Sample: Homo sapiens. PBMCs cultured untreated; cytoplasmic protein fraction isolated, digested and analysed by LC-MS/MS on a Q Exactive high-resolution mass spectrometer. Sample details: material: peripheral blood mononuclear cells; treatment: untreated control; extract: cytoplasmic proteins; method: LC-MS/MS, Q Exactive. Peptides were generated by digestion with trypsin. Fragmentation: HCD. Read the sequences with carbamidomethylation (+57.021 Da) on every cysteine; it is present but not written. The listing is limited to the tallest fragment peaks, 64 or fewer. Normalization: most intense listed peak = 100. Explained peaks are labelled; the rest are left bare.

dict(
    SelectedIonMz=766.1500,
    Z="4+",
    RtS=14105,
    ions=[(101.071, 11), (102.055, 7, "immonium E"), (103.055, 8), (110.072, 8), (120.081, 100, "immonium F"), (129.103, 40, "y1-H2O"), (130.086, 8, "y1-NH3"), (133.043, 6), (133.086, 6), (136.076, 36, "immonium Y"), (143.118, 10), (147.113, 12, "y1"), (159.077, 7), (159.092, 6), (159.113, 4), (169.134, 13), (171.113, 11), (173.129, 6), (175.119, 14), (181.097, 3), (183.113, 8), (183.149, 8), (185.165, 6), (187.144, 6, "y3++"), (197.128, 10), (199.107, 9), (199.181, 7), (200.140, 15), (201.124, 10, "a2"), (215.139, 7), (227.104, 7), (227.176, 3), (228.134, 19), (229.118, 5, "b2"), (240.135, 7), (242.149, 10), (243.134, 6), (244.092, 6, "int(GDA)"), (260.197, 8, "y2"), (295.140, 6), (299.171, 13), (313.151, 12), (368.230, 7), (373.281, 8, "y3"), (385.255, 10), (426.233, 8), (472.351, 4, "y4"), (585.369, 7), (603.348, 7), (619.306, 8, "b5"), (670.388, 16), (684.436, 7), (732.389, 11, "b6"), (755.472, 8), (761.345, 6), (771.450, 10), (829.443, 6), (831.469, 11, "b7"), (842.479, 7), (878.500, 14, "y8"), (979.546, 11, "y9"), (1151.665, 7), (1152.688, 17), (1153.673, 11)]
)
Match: VEKFDLVPVPTN(+0.98)LYGDFFTGDAYVILK, 85%; something unlisted, 15%
Mods: deamidation on N12; Calculated monoisotopic mass: 3060.5736 Da; Mass error: -0.9 ppm; Source protein: Gelsolin (GSN, P06396); Taxon: Homo sapiens